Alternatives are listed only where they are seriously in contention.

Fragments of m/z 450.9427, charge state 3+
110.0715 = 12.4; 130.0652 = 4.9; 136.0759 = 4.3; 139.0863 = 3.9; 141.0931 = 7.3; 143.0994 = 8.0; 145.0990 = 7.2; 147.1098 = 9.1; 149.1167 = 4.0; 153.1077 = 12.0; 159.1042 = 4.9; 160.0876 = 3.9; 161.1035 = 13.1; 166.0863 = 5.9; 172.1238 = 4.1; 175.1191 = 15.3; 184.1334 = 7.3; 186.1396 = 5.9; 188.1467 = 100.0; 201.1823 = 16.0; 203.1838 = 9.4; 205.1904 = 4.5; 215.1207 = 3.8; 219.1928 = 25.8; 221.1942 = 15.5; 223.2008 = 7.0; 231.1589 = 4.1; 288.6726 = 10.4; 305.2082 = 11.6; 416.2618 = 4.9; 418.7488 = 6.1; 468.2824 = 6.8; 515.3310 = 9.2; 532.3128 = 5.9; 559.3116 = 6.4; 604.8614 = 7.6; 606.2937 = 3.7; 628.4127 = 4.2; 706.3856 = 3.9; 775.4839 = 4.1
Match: (+304.21)-RDFLVQIR (99%)
Calculated monoisotopic mass: 1349.8086 Da
Matched intensity: 20%
Bonds covered: 7 of 7
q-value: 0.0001
Taxon: Penaeus vannamei
Stretches of unproven order: none
Peak annotations: y_1 at 175.1191; y_3 at 416.2618; y_4 at 515.3310; y_5 at 628.4127; y_6 at 775.4839; b_1^2 at 231.1589; b_2^2 at 288.6726; b_4^2 at 418.7488; b_5^2 at 468.2824; b_6^2 at 532.3128; b_2-NH3 at 559.3116; b_3-NH3 at 706.3856

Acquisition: Material from Penaeus vannamei was analysed. Experimental condition: material: hepatopancreas; treatment: white spot syndrome virus infection; time: 12 h post infection. Proteins were digested with trypsin. Acquisition instrument: Q Exactive HF.